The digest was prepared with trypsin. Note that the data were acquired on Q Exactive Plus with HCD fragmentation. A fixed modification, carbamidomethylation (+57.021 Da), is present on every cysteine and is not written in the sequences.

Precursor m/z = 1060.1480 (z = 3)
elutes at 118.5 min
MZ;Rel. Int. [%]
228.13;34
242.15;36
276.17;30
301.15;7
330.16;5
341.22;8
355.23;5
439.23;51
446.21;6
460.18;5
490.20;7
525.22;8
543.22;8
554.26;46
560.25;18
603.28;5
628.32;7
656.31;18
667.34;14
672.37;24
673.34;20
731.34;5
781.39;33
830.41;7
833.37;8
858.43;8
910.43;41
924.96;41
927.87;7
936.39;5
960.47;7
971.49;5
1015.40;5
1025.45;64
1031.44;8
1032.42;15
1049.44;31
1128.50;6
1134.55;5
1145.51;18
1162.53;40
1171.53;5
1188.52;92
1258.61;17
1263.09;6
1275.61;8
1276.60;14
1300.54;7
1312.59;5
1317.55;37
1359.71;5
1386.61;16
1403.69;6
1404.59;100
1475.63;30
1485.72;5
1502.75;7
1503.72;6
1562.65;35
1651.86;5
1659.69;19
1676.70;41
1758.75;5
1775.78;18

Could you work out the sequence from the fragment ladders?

Precursor m/z 1060.1480, charge 3+, neutral mass 3177.422 Da.

The y-ion series, read from the C-terminus, with a start of 19.018 (water plus a proton):
y2 276.17: +257.15 = tentatively E + K, or R + T, order unknown
y3 439.23: +163.06 = Y
y4 554.26: +115.03 = D
y5 667.34: +113.08 = L/I
y6 781.39: +114.05 = N
y7 910.43: +129.04 = E
y8 1025.45: +115.02 = D
y9 1188.52: +163.07 = Y
y10 1317.55: +129.03 = E
y11 1404.59: +87.04 = S
y12 1475.63: +71.04 = A
y13 1562.65: +87.02 = S
y14 1676.70: +114.05 = N
y15 1775.78: +99.08 = V
What is left from the last y ion to MH+: 1402.65 = unidentified residues

b-ion series, N-terminus onward, starting at 1.007 (a proton):
b2 228.13: +227.12 = tentatively A + R, or L/I + N, or Q + V, order unknown
b4 446.21: +218.08 = tentatively A + M(+15.99), or M + S, order unknown
b5 560.25: +114.04 = N
b6 673.34: +113.09 = L/I
b7 833.37: +160.03 = C(+57.02)
b9 1049.44: +216.07 = tentatively D + T, or E + S, order unknown
b10 1162.53: +113.09 = L/I
b11 1275.61: +113.08 = L/I
b12 1403.69: +128.08 = Q
b13 1502.75: +99.06 = V

Combined: [227.12][218.08]NLC[216.07]LLQVNSASEYDENLDY[257.15]. These steps give only the mass of each gap. Any L could be I.

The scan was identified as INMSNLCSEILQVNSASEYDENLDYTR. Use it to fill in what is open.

Gap 227.12 -> IN (227.127)
Gap 218.08 -> MS (218.073)
Gap 216.07 -> SE (216.075)
Gap 257.15 -> TR (257.149)
Peptide mass: 3177.423 Da (calculated).

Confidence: 0.99
Labelled peaks: b2 at 228.13, LQ internal at 242.15, y2 at 276.17, VNS internal at 301.15, LQV internal at 341.22, ILQ internal at 355.23, y3 at 439.23, b4 at 446.21, LCSE internal at 490.20, b5-17 at 543.22, y4 at 554.26, b5 at 560.25, b6-17 at 656.31, y5 at 667.34, b6 at 673.34, y6 at 781.39, b7 at 833.37, y7 at 910.43, y8 at 1025.45, b9-18 at 1031.44, b9-17 at 1032.42, b9 at 1049.44, b10-17 at 1145.51, b10 at 1162.53, y9 at 1188.52, b11 at 1275.61, y10-17 at 1300.54, y10 at 1317.55, b12 at 1403.69, y11 at 1404.59, y12 at 1475.63, b13-17 at 1485.72, b13 at 1502.75, y13 at 1562.65, y14-17 at 1659.69, y14 at 1676.70, y15-17 at 1758.75, y15 at 1775.78